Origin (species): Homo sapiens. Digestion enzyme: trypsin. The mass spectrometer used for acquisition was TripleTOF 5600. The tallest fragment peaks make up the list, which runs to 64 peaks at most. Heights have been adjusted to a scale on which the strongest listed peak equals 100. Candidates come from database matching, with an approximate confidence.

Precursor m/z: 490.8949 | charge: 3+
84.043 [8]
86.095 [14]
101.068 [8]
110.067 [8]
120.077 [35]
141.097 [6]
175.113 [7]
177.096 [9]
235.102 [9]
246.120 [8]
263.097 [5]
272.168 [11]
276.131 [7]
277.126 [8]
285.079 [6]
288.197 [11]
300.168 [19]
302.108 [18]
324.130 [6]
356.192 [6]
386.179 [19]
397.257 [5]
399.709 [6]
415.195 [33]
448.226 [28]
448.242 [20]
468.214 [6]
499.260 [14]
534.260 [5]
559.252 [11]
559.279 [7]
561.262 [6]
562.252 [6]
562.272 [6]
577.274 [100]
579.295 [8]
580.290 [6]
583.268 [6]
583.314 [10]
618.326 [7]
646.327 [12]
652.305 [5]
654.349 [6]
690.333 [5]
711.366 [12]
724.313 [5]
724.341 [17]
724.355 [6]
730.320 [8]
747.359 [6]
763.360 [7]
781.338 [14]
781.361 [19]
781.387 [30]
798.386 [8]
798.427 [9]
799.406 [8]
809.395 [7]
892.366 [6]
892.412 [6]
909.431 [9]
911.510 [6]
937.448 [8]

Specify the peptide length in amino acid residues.
11 residues.

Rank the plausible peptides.
1. LWDFQGFEC(cam)IR (near certain)

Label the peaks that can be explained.
84.043 = E-H2O immonium, 86.095 = L/I immonium, 288.197 = y2, 300.168 = b2, 415.195 = b3, 448.226 = y3, 562.272 = b4, 577.274 = y4, 690.333 = b5, 724.341 = y5, 730.320 = b6-NH3, 747.359 = b6, 763.360 = y6-H2O, 781.361 = y6, 892.412 = y7-NH3, 909.431 = y7

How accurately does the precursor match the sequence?
The computed m/z is 490.8993; the error is therefore -9.0 ppm.